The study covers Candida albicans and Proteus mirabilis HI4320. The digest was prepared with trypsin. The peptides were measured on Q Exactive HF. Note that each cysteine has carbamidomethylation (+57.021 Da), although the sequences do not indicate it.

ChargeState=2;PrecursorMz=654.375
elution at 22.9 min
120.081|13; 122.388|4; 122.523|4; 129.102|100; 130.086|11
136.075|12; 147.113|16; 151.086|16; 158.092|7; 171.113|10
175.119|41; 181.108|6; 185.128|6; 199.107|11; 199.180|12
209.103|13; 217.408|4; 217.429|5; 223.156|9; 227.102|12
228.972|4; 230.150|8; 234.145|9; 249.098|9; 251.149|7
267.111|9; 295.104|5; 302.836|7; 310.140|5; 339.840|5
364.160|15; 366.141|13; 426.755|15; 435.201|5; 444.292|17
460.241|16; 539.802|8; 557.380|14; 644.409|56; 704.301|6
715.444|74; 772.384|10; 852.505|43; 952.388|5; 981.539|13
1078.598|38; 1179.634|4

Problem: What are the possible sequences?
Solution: KTPEHASLGVLR
Match probability: 99%
Other candidates: none found

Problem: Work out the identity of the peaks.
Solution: 175.119 -> y1, 444.292 -> y4, 557.380 -> y5, 644.409 -> y6, 715.444 -> y7, 852.505 -> y8, 426.755 -> y8++, 981.539 -> y9, 1078.598 -> y10, 539.802 -> y10++, 1179.634 -> y11, 230.150 -> b2, 158.092 -> y1-NH3, 171.113 -> internal-LG, 181.108 -> internal-HA-CO, 199.107 -> internal-TP, 209.103 -> internal-HA, 227.102 -> internal-PE, 364.160 -> internal-PEH, 435.201 -> internal-PEHA